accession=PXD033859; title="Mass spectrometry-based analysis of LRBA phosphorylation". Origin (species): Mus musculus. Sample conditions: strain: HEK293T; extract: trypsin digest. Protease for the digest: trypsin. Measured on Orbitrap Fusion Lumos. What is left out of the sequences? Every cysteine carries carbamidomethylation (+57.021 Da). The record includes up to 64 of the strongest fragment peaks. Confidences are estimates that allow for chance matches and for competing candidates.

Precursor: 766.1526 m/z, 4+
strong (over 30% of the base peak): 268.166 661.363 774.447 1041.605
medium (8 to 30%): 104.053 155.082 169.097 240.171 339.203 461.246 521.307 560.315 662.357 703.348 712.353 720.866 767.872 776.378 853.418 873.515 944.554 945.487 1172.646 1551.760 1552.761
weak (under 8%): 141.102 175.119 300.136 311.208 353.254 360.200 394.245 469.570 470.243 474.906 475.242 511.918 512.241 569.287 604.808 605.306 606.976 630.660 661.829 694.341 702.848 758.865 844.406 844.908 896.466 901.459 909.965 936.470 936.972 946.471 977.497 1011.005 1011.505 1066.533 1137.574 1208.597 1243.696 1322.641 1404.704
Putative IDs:
- FPSNSPVTHVAANTQPGLAMPAVITVTANR [0.99]
Modified residues: none
Chemical formula: C134H217N39O41S
Calculated monoisotopic mass: 3060.5815 Da
Mass error: -0.1 ppm
Intensity explained: 83%
Cleavages seen: 18 of 29
Protein's organism: Mus musculus
Stretches of unproven order: F1-V10, P16-G17, A28-N29
Annotated peaks: 1041.605 [y10], 661.363 [y6], 774.447 [y7], 268.166 [int. PGL], 776.378 [b15 2+], 339.203 [int. PGLA], 767.872 [b15-NH3 2+], 169.097 [int. PA], 853.418 [b17 2+], 461.246 [y4], 521.307 [y10 2+], 560.315 [y5], 873.515 [y8], 703.348 [b14-H2O 2+], 155.082 [int. PG], 944.554 [y9], 1172.646 [y11], 712.353 [b14 2+], 104.053 [imm. M], 1552.761 [b15 isotope], 1551.760 [b15], 945.487 [b19 2+], 844.908 [b17-NH3 2+], 661.829 [b13 2+], 470.243 [int. PGLAM], 360.200 [y3], 936.972 [b19-NH3 2+], 569.287 [b11 2+], 141.102 [int. PA-CO], 909.965 [b18 2+], 1066.533 [b10], 1011.505 [b20 2+ isotope], 605.306 [b12 2+ isotope], 604.808 [b12 2+], 1137.574 [b11], 175.119 [y1], 844.406 [b17-H2O 2+], 1208.597 [b12], 300.136 [int. AMP], 936.470 [b19-H2O 2+], 1322.641 [b13], 1011.005 [b20 2+]